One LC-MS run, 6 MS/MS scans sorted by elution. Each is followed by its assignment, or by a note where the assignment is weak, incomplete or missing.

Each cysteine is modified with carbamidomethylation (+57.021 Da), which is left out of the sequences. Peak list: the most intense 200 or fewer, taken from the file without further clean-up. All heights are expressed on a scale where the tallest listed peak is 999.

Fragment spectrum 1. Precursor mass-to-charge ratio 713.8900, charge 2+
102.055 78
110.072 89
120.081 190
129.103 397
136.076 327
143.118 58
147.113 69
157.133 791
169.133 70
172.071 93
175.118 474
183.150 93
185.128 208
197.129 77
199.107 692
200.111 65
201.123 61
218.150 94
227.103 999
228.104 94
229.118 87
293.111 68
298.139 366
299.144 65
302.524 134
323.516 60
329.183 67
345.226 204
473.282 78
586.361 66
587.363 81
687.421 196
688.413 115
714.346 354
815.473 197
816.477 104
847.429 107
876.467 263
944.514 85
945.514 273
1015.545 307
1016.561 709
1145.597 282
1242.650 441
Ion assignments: 157.13: a(2); 175.12: y(1); 298.14: internal PEA; 1015.55: y(9); 945.51: y(8) 13C; 185.13: b(2); 345.23: y(3); 815.47: y(7); 687.42: y(6); 816.48: y(7) 13C; 944.51: y(8); 587.36: y(5) 13C; 102.06: immonium E; 473.28: y(4); 586.36: y(5); 299.14: internal PEA 13C
Leading candidate: ALPEAEQTLQGIR as its M+1 isotope, 0.99
PTMs: none
Chemical formula: C61H104N18O21
Bond coverage: 9 of 12

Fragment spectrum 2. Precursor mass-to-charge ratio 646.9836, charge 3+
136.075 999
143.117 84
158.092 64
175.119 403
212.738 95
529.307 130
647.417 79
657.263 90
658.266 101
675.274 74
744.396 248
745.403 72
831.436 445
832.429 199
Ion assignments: 136.08: immonium Y; 831.44: y(9); 175.12: y(1); 744.40: y(8); 529.31: y(5); 658.27: b(7)-H2O 13C; 657.26: b(7)-H2O; 675.27: b(7); 745.40: y(8) 13C; 158.09: y(1)-NH3
Leading candidate: EAM(ox)GGNVVYAVSGSAPLGSR as its M+1 isotope, 0.90
PTMs: oxidation on M3
Chemical formula: C81H132N24O29S
Bond coverage: 5 of 19

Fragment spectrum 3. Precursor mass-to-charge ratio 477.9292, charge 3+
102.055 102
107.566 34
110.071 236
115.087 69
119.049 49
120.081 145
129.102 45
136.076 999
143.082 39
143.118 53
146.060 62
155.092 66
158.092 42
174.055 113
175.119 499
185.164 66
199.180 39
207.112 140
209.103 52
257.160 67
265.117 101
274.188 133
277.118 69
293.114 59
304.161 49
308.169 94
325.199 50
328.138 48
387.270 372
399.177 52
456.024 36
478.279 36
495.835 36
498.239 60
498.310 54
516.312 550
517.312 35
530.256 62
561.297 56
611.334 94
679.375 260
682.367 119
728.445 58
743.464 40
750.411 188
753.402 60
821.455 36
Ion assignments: 136.08: immonium Y; 516.31: y(4); 175.12: y(1); 387.27: y(3); 679.38: y(5); 110.07: immonium H; 750.41: y(6); 274.19: y(2); 682.37: b(6); 102.06: immonium E; 265.12: internal YE-CO; 611.33: b(5); 308.17: b(3); 115.09: internal AA-CO; 257.16: y(2)-NH3; 498.24: b(4); 753.40: b(7); 293.11: internal YE; 498.31: y(4)-H2O; 143.12: a(2); 399.18: internal AHW(kyn); 209.10: internal AH; 328.14: internal HW(kyn); 158.09: y(1)-NH3; 143.08: internal AA; 821.46: y(7); 517.31: y(4) 13C
Leading candidate: VAHW(kyn)LAAYELVR, 0.90
PTMs: oxidation to kynurenine on W4
Chemical formula: C67H102N18O17
Mass error: -0.9 ppm
Bond coverage: 9 of 11

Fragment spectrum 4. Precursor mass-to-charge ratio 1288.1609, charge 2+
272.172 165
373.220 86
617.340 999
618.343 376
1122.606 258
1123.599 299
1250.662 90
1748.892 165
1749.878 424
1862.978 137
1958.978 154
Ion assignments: 617.34: y(5); 618.34: y(5) 13C; 1122.61: y(10); 272.17: y(2); 1748.89: y(16); 1250.66: y(11); 373.22: y(3)
Leading candidate: EQVQDIIGQGQQQPTGHIPFTPR as its M+1 isotope, 0.80 / none of these, 0.20

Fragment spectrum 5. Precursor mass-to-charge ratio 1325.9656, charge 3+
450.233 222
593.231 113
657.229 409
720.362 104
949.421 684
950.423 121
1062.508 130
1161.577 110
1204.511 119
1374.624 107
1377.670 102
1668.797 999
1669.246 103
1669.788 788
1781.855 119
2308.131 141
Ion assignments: 1668.80: y(16); 1669.79: y(16) 13C; 949.42: y(9); 657.23: b(5); 450.23: y(4); 1062.51: y(10); 950.42: y(9) 13C; 1781.86: y(17); 1204.51: b(10); 593.23: b(5)-CH4SO; 1161.58: y(11); 1374.62: b(12); 1377.67: y(13)
Leading candidate: M(ox)EQHDPFGFVGLTYDDVLLLPGHTDVIPSEADTSSR as its M+1 isotope, 0.90
PTMs: oxidation on M1
Chemical formula: C175H264N44O60S
Bond coverage: 10 of 35

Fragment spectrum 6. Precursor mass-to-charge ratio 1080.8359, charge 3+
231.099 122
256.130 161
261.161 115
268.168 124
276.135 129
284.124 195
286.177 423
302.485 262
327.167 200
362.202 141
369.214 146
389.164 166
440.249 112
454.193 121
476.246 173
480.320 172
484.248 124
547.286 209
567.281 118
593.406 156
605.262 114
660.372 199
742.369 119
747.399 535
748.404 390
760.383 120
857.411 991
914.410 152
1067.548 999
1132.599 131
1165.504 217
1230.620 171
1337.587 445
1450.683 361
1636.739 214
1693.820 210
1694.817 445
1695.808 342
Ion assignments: 1337.59: y(12); 286.18: b(3); 1450.68: y(13); 1165.50: y(10); 1636.74: y(14); 327.17: internal PASA; 256.13: internal SPA; 914.41: y(8); 369.21: b(4)-H2O; 268.17: b(3)-H2O; 742.37: y(6); 440.25: internal PASAI
Leading candidate: TLATESPASAIETAMEWITANHGDM(ox)SGYLR as its M+1 isotope, 0.60 / none of these, 0.40

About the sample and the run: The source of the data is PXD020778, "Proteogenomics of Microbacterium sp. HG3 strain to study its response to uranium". This sample is of Microbacterium sp. origin. The study examines the proteome of Microbacterium sp. HG3 exposed to 10 µM uranyl nitrate compared with unexposed control cultures. Samples were taken 30 min, 4 h and 24 h after exposure, and spectra were searched against a protein database derived from the strain's complete genome. Experimental condition: strain: HG3. Proteins were subjected to digestion with trypsin. Data acquired on Q Exactive HF.